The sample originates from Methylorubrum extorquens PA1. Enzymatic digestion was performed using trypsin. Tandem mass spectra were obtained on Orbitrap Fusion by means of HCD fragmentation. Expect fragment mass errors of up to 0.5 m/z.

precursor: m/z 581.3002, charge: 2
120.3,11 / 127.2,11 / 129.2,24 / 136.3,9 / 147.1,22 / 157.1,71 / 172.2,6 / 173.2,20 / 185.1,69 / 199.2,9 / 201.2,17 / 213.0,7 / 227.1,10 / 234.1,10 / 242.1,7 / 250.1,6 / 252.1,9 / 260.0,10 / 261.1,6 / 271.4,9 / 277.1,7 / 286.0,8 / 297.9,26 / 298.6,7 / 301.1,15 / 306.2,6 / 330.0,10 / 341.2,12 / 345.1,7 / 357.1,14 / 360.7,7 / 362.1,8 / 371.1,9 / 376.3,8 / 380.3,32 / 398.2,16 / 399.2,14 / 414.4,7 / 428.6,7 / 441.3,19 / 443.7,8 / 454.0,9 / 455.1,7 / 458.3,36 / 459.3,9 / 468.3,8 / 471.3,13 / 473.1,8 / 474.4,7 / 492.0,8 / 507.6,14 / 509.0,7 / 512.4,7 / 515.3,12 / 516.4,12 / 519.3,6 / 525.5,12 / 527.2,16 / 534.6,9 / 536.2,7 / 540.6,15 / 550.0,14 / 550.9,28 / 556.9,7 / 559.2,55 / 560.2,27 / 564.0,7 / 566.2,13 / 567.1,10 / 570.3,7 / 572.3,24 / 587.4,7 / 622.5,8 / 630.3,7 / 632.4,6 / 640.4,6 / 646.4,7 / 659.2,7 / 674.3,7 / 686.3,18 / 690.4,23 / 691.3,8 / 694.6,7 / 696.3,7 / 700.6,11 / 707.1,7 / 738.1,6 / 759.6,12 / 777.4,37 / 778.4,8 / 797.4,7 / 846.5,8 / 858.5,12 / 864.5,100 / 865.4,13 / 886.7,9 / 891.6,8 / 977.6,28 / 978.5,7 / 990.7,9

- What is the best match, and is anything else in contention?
  1) AIISSMTPGER - confident, 99%

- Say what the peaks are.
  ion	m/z
a2 or y1-H2O	157.1
b2	185.1
y7-H2O^2	380.3
y4-NH3	441.3
y4	458.3
y4 M+1	459.3
y5	559.2
y5 M+1	560.2
parent-H2O^2	572.3
b7-H2O	686.3
y6	690.4
y6 M+1	691.3
y7	777.4
y7 M+1	778.4
y8-H2O	846.5
b9	858.5
y8	864.5
y8 M+1	865.4
y9	977.6
y9 M+1	978.5